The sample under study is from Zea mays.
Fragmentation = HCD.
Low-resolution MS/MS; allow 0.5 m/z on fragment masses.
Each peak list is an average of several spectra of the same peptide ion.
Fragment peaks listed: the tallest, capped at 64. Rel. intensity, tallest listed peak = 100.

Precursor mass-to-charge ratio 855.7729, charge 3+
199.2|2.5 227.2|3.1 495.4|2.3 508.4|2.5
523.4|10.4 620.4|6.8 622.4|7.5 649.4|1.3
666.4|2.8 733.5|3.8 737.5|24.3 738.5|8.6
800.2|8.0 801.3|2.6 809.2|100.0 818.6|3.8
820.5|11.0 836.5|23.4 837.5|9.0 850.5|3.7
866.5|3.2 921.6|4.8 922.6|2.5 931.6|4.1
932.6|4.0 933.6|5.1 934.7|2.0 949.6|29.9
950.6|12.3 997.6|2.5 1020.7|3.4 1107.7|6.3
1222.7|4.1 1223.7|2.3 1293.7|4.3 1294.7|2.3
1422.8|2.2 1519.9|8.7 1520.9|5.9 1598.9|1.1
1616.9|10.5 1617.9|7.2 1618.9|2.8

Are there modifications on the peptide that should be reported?
No.

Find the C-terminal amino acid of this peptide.
It is lysine (K).

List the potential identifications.
HSNALVDVLPPEADSSISLLGSSEK
Assignment confidence: almost certain

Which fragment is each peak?
495.4 (a5), 523.4 (b5), 620.4 (y6), 622.4 (b6), 733.5 (y7), 737.5 (b7), 738.5 (b7 iso1), 800.2 (y16-H2O++), 809.2 (y16++), 818.6 (b8-H2O), 820.5 (y8), 836.5 (b8), 837.5 (b8 iso1), 921.6 (a9), 931.6 (b9-H2O), 933.6 (y9), 934.7 (y9 iso1), 949.6 (b9), 950.6 (b9 iso1), 1020.7 (y10), 1107.7 (y11), 1222.7 (y12), 1223.7 (y12 iso1), 1293.7 (y13), 1294.7 (y13 iso1), 1422.8 (y14), 1519.9 (y15), 1520.9 (y15 iso1), 1598.9 (y16-H2O), 1616.9 (y16), 1617.9 (y16 iso1)

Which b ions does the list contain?
b5, b6, b7, b8 and b9.

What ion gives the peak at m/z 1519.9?
Ion: y15. m/z: 1519.9. Corresponds to the last 15 residues (PEADSSISLLGSSEK), charge 1+.

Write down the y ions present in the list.
y6, y7, y8, y9, y10, y11, y12, y13, y14, y15 and y16.